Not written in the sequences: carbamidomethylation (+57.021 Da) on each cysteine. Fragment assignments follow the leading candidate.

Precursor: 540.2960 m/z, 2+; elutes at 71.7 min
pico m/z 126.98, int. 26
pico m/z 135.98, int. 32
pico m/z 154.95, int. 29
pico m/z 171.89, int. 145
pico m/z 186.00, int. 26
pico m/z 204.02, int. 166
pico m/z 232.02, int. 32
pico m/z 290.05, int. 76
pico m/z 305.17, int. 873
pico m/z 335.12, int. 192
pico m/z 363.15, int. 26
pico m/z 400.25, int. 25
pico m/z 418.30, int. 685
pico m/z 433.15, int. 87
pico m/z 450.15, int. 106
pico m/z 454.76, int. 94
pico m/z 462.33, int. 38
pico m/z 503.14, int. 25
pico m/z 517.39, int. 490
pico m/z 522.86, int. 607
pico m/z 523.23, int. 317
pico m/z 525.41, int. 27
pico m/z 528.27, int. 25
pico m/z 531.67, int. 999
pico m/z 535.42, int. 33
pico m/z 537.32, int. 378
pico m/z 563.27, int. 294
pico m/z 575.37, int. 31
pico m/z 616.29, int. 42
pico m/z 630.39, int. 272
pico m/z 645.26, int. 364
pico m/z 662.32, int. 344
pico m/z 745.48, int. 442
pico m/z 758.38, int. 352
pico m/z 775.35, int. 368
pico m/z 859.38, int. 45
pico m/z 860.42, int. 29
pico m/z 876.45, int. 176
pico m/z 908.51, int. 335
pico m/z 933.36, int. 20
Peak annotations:
135.98 immonium Y
154.95 b2-17
171.89 b2
204.02 y2
305.17 y3
335.12 b3
400.25 y4-18
418.30 y4
433.15 b4-17
450.15 b4
454.76 y8^2
517.39 y5
531.67 p-18^2
563.27 b5
630.39 y6
645.26 b6-17
662.32 b6
745.48 y7
758.38 b7-17
775.35 b7
859.38 b8-17
860.42 b8-17 isotope
876.45 b8
908.51 y8
933.36 b9
Best match: GNYDLVITGK, very strong
PTMs: none; Chemical formula: C48H78N12O16; Theoretical neutral mass: 1078.5659 Da; Mass error: +10.7 ppm; Share of listed intensity explained: 80%; Bonds covered: 8 of 9; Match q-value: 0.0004; Source protein: Electron transfer flavoprotein alpha/beta-subunit (dsmv_2378, S7TTR5); Protein's organism: Desulfococcus multivorans

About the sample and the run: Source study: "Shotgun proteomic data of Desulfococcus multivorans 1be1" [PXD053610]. Sample source (organism): Desulfococcus multivorans DSM 2059. Recorded for this sample: strain: 1be1 (DSM 2059); material: cells; extract: whole-cell lysate, tryptic digest (soluble proteins, shotgun). Proteins were subjected to digestion with trypsin. The data come from Bruker Daltonics amaZon series. The fragment scans are low resolution (about ±0.5 m/z).